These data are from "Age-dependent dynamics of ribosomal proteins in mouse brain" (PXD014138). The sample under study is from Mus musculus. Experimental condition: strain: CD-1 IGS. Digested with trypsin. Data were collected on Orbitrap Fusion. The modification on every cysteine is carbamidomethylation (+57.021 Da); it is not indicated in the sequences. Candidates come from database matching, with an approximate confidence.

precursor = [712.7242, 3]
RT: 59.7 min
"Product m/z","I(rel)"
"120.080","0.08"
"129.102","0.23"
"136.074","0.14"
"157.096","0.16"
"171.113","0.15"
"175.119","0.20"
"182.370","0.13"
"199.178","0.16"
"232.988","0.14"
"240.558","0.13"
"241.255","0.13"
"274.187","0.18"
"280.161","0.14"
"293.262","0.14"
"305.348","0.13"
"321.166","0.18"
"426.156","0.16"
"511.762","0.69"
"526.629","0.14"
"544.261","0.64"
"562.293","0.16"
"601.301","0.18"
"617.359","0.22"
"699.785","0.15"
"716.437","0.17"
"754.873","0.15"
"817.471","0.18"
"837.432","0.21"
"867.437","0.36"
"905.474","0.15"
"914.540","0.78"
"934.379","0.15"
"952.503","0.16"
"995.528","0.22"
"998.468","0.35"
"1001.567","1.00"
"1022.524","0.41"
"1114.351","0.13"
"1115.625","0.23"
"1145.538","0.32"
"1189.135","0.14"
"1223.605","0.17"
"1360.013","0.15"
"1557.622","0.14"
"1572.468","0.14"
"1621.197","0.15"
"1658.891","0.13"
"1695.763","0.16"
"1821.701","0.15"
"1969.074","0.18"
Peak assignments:
y1 +R	175.119
y2 +V	274.187
y5 +ITE	617.359
y6 +V	716.437
y7 +T	817.471
y8 +P	914.540
y9 +S	1001.567
b4	544.261
b5^2 +P	321.166
b7 +PV	837.432
b9 +NA	1022.524
b9^2	511.762
First choice: RLCNPPVNAISPTVITEVR (confidence 99%)
Monoisotopic mass: 2135.1521 Da | Mass error: -0.6 ppm | Share of listed intensity explained: 43% | Cleavages seen: 11 of 18 | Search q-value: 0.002 | Protein match: Peroxisomal bifunctional enzyme (Ehhadh, Q9DBM2) | Organism: Mus musculus | Neutral mass: 2135.151 Da | Order not shown by the fragments: R1-N4, P6-V7, N8-A9, I15-E17